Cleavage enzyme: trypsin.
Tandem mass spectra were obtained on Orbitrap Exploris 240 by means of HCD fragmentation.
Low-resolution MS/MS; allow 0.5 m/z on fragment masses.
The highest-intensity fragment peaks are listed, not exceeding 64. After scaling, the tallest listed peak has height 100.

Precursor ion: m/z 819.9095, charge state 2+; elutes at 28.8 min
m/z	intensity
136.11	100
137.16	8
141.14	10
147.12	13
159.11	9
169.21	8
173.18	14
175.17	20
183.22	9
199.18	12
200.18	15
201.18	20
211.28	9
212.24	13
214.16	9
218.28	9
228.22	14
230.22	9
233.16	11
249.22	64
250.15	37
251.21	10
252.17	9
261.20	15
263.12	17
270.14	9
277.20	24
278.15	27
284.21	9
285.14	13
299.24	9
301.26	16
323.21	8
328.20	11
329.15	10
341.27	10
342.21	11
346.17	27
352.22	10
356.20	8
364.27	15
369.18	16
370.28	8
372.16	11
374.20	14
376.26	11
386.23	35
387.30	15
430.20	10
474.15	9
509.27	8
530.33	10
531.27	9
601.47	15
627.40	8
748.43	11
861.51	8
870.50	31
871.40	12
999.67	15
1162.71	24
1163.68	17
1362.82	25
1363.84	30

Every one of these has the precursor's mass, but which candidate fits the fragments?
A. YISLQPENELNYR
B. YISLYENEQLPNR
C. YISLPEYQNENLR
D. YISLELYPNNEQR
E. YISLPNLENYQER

Chosen: B (YISLYENEQLPNR). Matched ions (b and y): 5 for A, 9 for B, 7 for C, 5 for D and 5 for E.

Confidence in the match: secure
Marked peaks:
* 175.17 = y1+
* 249.22 = a2+
* 277.20 = b2+
* 346.17 = b3-H2O+
* 364.27 = b3+
* 386.23 = y3+
* 627.40 = y5+
* 870.50 = y7+
* 871.40 = y7+ isotope
* 999.67 = y8+
* 1162.71 = y9+
* 1163.68 = y9+ isotope
* 1362.82 = y11+